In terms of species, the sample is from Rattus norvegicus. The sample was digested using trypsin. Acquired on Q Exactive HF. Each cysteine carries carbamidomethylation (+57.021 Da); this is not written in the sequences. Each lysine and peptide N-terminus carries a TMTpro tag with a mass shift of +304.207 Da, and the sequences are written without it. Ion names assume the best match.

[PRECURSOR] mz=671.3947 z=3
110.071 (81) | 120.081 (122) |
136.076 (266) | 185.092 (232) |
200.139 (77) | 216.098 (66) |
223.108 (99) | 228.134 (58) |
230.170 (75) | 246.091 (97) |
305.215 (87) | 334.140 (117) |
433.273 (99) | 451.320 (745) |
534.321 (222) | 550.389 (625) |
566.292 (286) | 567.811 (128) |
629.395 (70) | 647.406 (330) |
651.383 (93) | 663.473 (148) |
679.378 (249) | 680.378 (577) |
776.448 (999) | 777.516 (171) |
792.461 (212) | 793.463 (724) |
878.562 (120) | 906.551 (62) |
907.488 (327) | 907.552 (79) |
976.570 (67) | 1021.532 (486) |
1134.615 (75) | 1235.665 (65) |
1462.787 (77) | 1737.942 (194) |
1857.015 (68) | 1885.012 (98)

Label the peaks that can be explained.
451.320 y(1) +K, 550.389 y(2) +V, 663.473 y(3) +L, 777.516 y(4) +N, 878.562 y(5) +T, 433.273 b(1) +Q, 534.321 b(2) +T, 647.406 b(3) +L, 776.448 b(4) +E, 907.488 b(5) +M, 1021.532 b(6) +N, 1134.615 b(7) +L, 1235.665 b(8) +T, 1462.787 b(10) +NL, 629.395 b(3)-18, 200.139 NL-28 internal, 216.098 TN internal, 228.134 NL internal, 246.091 MN internal, 305.215 cleaved tag

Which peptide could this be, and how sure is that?
QTLEMNLTNLVK
Reliability: 0.99

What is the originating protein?
RING-type E3 ubiquitin transferase (Mid2, A0A0G2JWJ3), residues 241 to 252.

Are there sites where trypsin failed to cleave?
No, none.

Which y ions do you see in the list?
y1, y2, y3, y4 and y5.